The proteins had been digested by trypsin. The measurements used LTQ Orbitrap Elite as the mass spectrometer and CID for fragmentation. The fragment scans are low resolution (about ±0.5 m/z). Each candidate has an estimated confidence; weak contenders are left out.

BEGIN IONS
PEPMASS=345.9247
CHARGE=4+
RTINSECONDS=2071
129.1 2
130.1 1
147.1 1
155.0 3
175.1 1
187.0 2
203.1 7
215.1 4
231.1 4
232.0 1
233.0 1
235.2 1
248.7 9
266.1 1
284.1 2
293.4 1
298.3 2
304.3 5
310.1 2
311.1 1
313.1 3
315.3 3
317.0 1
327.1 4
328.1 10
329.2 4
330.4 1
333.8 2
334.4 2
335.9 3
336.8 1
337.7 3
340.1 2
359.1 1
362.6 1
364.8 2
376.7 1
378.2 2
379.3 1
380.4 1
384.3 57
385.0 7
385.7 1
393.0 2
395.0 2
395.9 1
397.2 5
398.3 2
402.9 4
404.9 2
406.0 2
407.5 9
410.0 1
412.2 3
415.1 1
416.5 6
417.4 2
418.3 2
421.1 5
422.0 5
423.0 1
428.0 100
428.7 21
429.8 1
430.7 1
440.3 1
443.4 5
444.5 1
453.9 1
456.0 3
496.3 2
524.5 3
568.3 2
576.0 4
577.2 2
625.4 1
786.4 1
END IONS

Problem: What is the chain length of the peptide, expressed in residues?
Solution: Residues: 12.

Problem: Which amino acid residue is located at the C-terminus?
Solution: K = lysine.

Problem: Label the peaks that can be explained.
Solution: 397.2 = y_3, 248.7 = y_4(2+), 456.0 = y_8(2+), 524.5 = y_9(2+), 576.0 = y_10(2+), 384.3 = y_10(3+), 428.0 = y_11(3+), 231.1 = b_2, 443.4 = b_8(2+), 203.1 = a_2

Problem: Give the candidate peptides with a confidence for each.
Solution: VMCHDAVEVLHK
Reliability: very high, 99%

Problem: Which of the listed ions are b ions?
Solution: b2 and b8.

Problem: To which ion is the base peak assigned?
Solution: The signal at m/z 428.0 is annotated y_11(3+): the last 11 residues (MCHDAVEVLHK), charge 3+.

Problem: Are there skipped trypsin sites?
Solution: It has none.